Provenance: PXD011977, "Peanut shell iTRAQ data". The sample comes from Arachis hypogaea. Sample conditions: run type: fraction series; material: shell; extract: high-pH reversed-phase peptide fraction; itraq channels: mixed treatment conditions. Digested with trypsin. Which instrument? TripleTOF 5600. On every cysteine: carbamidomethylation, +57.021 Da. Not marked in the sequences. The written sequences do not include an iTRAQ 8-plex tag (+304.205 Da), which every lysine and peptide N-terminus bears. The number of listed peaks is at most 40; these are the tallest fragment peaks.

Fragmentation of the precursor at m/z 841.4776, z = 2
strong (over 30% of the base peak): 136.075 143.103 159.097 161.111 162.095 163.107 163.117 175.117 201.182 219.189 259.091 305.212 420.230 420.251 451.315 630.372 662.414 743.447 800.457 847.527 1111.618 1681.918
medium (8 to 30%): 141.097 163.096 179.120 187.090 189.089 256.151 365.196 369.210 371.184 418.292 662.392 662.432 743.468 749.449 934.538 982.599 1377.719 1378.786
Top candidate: LTLDFLGVGGMVR
Confidence: tentative
Next best: nothing close
Precursor neutral mass: 1680.941 Da
Interpreted peaks: y1 at 175.117, intact tag at 305.212, b1 at 418.292